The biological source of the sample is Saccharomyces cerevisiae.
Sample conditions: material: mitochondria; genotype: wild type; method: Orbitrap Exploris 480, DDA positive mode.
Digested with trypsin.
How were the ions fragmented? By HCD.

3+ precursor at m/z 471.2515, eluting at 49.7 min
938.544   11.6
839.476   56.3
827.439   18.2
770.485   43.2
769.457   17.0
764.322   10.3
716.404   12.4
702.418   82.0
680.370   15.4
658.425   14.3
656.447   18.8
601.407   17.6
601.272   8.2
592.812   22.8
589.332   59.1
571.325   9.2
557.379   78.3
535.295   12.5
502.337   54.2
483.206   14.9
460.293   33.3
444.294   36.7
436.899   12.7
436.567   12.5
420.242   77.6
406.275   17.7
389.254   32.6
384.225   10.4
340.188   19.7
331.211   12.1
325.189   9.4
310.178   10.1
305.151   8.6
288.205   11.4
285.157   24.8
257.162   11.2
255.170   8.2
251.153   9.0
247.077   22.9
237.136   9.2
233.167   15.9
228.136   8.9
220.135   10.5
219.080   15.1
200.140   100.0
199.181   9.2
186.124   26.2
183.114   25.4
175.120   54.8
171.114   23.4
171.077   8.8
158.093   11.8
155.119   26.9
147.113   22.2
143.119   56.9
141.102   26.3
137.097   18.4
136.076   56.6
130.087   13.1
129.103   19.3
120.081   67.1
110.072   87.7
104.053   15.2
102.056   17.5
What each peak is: y1 +R 175.120; y4 +SVV 460.293; y5 +E 589.332; y6 +L 702.418; y7 +H 839.476; y7 2+ 420.242; y8 +V 938.544; y9 2+ +M 535.295; y10 2+ +D 592.812; b2 +NI 228.136; y1-NH3 158.093; y2-NH3 257.162; y5-H2O 571.325; a2 200.140; int DMVH 483.206; Imm-E 102.056; Imm-M 104.053; Imm-H 110.072
Likeliest peptide: NIDMVHLESVVR (prob. 99%)
Theoretical neutral mass: 1410.7289 Da | Precursor error: +2.6 ppm | Explained intensity: 40% | Bonds covered: 8 of 11 | Protein match: Protein CBP3, mitochondrial (CBP3, P21560) | Protein's organism: Saccharomyces cerevisiae | Neutral mass: 1410.733 Da | Order not fixed by the main ion series: N1-I2, S9-V11